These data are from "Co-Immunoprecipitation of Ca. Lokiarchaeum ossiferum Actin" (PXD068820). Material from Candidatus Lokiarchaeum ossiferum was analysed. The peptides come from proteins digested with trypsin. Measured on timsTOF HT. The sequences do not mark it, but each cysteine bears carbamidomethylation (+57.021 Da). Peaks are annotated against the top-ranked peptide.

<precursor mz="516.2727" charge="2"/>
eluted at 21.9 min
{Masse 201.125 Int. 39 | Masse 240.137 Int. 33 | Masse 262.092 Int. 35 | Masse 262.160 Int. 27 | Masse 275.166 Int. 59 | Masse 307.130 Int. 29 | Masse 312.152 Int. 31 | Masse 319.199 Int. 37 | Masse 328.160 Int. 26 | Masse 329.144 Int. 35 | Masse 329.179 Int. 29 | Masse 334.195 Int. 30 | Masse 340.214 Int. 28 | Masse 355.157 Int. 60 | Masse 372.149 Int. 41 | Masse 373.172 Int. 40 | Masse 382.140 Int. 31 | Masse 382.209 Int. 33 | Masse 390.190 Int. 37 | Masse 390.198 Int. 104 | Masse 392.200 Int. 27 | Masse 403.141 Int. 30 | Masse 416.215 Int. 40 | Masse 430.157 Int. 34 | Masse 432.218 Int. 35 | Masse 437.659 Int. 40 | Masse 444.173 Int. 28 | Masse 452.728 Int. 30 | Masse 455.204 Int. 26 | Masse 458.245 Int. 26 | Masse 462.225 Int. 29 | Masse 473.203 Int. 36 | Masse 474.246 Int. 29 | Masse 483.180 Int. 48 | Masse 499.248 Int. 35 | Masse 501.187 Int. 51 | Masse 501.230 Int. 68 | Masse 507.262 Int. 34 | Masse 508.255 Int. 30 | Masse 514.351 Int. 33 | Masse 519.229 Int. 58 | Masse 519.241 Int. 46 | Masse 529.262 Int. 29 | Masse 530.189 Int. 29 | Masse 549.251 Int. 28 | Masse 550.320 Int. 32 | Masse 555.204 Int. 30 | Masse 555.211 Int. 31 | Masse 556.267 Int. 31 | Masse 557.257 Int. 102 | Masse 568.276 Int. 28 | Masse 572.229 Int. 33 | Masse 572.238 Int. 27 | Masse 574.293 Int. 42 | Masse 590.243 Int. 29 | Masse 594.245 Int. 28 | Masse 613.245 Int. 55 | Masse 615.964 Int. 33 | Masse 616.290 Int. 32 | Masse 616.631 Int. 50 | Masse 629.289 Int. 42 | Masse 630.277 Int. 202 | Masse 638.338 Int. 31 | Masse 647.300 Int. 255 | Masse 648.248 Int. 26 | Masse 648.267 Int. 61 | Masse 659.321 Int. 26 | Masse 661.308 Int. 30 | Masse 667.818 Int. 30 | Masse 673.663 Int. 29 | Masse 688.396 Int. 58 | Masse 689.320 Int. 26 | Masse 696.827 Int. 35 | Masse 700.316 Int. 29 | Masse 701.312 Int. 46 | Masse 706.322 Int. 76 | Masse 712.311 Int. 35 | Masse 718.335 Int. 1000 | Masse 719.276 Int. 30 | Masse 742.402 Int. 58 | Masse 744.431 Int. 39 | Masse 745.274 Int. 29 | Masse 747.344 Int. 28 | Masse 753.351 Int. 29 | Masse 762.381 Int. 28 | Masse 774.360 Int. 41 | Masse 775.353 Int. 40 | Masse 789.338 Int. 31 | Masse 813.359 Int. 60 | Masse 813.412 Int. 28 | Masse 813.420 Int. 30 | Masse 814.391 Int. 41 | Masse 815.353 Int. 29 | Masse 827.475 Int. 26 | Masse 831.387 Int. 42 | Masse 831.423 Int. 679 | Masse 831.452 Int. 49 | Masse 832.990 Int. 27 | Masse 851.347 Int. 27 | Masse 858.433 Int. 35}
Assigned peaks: 390.20 = y3; 519.24 = y4; 647.30 = y5; 718.34 = y6; 831.42 = y7; 416.22 = y7^2; 201.13 = b2; 373.17 = y3-NH3; 501.23 = y4-H2O; 629.29 = y5-H2O; 630.28 = y5-NH3; 701.31 = y6-NH3; 813.41 = y7-H2O; 814.39 = y7-NH3; 507.26 = parent-H2O^2; 329.14 = AQE internal; 444.17 = AQED internal
Interpretation: SLIAQEDQK (99%)
PTMs: none | Theoretical neutral mass: 1030.5295 Da | Precursor mass error: +1.3 ppm | Explained intensity: 48% | Observed mass: 1030.531 Da | Residues whose order the peaks leave open: S1-L2, D7-K9